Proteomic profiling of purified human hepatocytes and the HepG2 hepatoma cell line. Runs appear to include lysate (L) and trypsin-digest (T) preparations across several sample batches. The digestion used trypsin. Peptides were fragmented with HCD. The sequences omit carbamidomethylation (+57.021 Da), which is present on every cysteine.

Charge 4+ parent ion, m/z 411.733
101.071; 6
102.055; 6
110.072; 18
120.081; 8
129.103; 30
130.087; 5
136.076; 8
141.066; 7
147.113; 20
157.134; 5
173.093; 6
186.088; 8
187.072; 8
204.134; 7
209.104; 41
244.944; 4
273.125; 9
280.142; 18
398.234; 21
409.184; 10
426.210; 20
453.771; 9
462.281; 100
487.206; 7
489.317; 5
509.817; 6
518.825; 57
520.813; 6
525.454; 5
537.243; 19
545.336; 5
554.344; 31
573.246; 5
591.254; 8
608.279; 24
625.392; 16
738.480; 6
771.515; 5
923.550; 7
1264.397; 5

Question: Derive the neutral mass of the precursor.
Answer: It comes to 1642.903 Da, via (m/z − 1.00728) × 4.

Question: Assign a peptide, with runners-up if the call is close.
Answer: AHAEQAIGQLKRHGK
ID confidence: very strong, 99%

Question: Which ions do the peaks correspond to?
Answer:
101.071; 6 [Q immonium]
102.055; 6 [E immonium]
110.072; 18 [H immonium]
120.081; 8 [unknown]
129.103; 30 [y1-H2O]
130.087; 5 [y1-NH3]
136.076; 8 [unknown]
141.066; 7 [unknown]
147.113; 20 [y1]
157.134; 5 [unknown]
173.093; 6 [unknown]
186.088; 8 [GQ internal]
187.072; 8 [unknown]
204.134; 7 [y2]
209.104; 41 [b2]
244.944; 4 [unknown]
273.125; 9 [unknown]
280.142; 18 [b3]
398.234; 21 [unknown]
409.184; 10 [b4]
426.210; 20 [unknown]
453.771; 9 [y8-NH3^2]
462.281; 100 [y8^2]
487.206; 7 [unknown]
489.317; 5 [unknown]
509.817; 6 [unknown]
518.825; 57 [y9^2]
520.813; 6 [unknown]
525.454; 5 [unknown]
537.243; 19 [b5]
545.336; 5 [unknown]
554.344; 31 [y10^2]
573.246; 5 [unknown]
591.254; 8 [b6-NH3]
608.279; 24 [b6]
625.392; 16 [y5]
738.480; 6 [y6]
771.515; 5 [unknown]
923.550; 7 [y8]
1264.397; 5 [unknown]

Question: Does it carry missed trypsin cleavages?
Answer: The chain stayed uncut after K11 and R12, which makes 2.